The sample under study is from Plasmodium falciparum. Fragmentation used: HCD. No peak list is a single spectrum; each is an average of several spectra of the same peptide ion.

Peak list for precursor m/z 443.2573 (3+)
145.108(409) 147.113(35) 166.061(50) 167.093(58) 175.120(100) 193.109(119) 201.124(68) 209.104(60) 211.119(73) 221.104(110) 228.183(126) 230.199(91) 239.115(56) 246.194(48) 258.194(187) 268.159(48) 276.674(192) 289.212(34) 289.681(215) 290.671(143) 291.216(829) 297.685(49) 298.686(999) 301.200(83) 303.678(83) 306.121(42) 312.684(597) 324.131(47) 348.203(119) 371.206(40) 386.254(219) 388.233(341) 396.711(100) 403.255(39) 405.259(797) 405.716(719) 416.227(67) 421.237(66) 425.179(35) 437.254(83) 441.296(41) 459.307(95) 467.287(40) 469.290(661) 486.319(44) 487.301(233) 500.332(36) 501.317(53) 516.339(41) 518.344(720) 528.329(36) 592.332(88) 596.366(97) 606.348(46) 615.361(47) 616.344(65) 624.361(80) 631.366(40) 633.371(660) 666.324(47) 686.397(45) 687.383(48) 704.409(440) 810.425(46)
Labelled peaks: y1 +K[iTRAQ4plex] = 291.216; y2 +N = 405.259; y3 +L = 518.344; y4 +D = 633.371; y5 +A = 704.409; y6++ +H = 421.237; b1 +[iTRAQ4plex]-L = 258.194; b2 +Q = 386.254; b3 +T = 487.301; b4 +H = 624.361; b4++ = 312.684; b5++ +A = 348.203; b6 +D = 810.425; b6++ = 405.716; y2-NH3 = 388.233; y3-H2O = 500.332; y3-NH3 = 501.317; y4-H2O = 615.361; y4-NH3 = 616.344; y5-H2O = 686.397; y5-NH3 = 687.383; b3-H2O = 469.290; b4-H2O = 606.348; b4-H2O++ = 303.678; b6-H2O++ = 396.711; a1 = 230.199; a3 = 459.307; a4 = 596.366; p-H2O+++ = 437.254; internal HA = 209.104; internal TH-CO = 211.119; internal TH-H2O = 221.104; internal TH = 239.115; internal HAD = 324.131; internal THAD = 425.179; intact tag = 145.108
Top hit: [iTRAQ4plex]-LQTHADLNK[iTRAQ4plex] (99%)
Formula: C52[13C]6H98N16[15N]2O17; Residues whose order the peaks leave open: none